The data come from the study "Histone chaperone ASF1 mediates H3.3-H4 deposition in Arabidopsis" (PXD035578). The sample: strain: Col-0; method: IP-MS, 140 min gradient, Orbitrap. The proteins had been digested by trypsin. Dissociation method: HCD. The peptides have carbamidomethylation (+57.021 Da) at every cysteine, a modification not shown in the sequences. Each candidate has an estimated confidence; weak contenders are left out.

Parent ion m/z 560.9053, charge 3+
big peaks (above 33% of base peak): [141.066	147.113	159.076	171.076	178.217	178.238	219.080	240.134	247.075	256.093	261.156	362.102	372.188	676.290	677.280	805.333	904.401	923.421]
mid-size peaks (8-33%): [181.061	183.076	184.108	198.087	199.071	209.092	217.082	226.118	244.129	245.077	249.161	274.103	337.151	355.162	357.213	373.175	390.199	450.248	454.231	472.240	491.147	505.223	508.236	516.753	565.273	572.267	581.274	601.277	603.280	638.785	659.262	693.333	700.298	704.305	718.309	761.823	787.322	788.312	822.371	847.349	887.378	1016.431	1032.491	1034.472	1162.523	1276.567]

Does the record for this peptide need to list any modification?
Nope.

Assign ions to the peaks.
147.113	y1
261.156	y2
390.199	y3
505.223	y4
676.290	y6
805.333	y7
904.401	y8
1032.491	y9
516.753	y9++
581.274	y10++
1276.567	y11
638.785	y11++
704.305	y12++
761.823	y13++
159.076	b2
274.103	b3
244.129	y2-NH3
372.188	y3-H2O
373.175	y3-NH3
659.262	y6-NH3
787.322	y7-H2O
788.312	y7-NH3
887.378	y8-NH3
508.236	y9-NH3++
572.267	y10-H2O++
141.066	b2-H2O
256.093	b3-H2O
199.071	internal-TD-H2O
217.082	internal-TD
219.080	internal-DM-CO
245.077	internal-DE
247.075	internal-DM
357.213	internal-EKV
362.102	internal-DMD
472.240	internal-DEKV
491.147	internal-DMDE

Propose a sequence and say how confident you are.
GTDMDEKVENGDENK
Certainty: 99%